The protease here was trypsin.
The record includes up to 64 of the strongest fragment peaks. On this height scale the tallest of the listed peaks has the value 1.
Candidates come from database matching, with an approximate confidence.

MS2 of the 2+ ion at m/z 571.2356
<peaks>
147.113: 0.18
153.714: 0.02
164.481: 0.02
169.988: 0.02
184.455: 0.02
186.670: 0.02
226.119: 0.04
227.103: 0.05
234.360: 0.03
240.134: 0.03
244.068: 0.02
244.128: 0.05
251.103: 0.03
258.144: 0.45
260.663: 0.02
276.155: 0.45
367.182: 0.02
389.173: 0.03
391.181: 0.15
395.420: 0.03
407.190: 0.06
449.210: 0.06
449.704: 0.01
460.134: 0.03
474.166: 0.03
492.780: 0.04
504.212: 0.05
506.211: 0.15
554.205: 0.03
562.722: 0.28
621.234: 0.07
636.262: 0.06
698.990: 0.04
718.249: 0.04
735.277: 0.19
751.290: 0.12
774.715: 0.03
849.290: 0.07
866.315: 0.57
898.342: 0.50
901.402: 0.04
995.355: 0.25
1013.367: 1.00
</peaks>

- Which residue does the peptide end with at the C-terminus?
  Lysine [K].

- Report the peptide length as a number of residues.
  9 residues.

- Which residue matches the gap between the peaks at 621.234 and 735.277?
  The gap comes to 114.043. The residue that fits is asparagine (N), residue mass 114.043.

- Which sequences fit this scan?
  KDYNDDDEK 0.99

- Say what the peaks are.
  y1 +K (147.113); y2 +E (276.155); y3 +D (391.181); y4 +D (506.211); y5 +D (621.234); y6 +N (735.277); y7 +Y (898.342); y8 +D (1013.367); b2 +KD (244.128); b3 +Y (407.190); b5 +ND (636.262); b6 +D (751.290); b7 +D (866.315); b8 +E (995.355); y2-H2O (258.144); y6-NH3 (718.249); b2-H2O (226.119); b2-NH3 (227.103); b4-NH3 (504.212); b7-NH3 (849.290); precursor-NH3++ (562.722)

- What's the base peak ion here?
  The ion y8 gives the peak at m/z 1013.367; it corresponds to the last 8 residues (DYNDDDEK), charge 1+.

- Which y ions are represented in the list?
  y1, y2, y3, y4, y5, y6, y7 and y8.